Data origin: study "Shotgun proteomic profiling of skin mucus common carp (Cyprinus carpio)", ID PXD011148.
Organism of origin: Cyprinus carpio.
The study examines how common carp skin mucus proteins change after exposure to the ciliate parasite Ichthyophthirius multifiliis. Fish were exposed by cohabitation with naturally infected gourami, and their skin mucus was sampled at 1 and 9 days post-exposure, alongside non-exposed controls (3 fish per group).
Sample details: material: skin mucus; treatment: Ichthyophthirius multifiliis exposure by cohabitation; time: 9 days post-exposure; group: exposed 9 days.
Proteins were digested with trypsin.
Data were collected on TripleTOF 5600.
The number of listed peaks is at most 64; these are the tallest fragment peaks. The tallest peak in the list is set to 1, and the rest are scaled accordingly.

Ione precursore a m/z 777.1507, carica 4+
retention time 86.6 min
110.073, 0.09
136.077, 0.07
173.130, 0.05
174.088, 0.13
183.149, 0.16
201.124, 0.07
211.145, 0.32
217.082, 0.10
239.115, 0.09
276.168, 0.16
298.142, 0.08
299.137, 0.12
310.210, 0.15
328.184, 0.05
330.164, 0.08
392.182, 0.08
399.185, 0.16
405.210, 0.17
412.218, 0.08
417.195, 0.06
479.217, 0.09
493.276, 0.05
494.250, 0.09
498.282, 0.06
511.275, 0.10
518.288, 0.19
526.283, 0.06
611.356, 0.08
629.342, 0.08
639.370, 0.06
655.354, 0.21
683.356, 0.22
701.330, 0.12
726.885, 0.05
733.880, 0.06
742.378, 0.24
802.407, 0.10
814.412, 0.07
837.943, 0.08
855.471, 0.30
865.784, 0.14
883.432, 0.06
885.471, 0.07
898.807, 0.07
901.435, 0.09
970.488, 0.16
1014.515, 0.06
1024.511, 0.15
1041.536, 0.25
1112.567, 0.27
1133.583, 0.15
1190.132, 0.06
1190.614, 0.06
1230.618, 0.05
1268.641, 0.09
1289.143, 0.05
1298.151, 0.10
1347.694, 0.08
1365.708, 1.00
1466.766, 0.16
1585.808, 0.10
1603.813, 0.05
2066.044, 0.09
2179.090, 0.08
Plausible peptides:
#1 NSPLVSELSLYDIAHTPGVAADLSHIETR [near certain, 99%]
Elemental formula: C136H217N37O46; Monoisotopic mass: 3104.5778 Da; Error: -1.3 ppm; Explained intensity: 82%; Cleavages seen: 22 of 28; Observed mass: 3104.574 Da
Annotation: {"1365.708": "y13", "211.145": "int. PL", "855.471": "y7", "1112.567": "y10", "1041.536": "y9", "742.378": "y6", "683.356": "y13(2+)", "655.354": "y5", "518.288": "y4", "405.210": "y3", "183.149": "int. PL-28", "276.168": "y2", "1466.766": "y14", "970.488": "y8", "1024.511": "y9-17", "1133.583": "y21(2+)", "865.784": "y24(3+)", "174.088": "a2", "299.137": "b3", "217.082": "int. SE", "1298.151": "y24(2+)", "802.407": "y15(2+)", "1585.808": "y15-18", "239.115": "int. HT", "479.217": "int. SLYD", "110.073": "imm(H)", "2066.044": "y19", "1268.641": "y12", "412.218": "b4", "330.164": "int. SEL", "1347.694": "y25(2+)", "2179.090": "y20", "837.943": "y16(2+)", "392.182": "int. LYD", "201.124": "int. LS", "885.471": "y17-18(2+)", "136.077": "imm(Y)", "898.807": "y25(3+)", "1190.132": "y22(2+)", "639.370": "int. PLVSEL", "733.880": "y14(2+)", "726.885": "y27(4+)", "1603.813": "y15", "493.276": "b5-18", "173.130": "int. LS-28", "328.184": "y5(2+)", "1289.143": "y24-18(2+)"}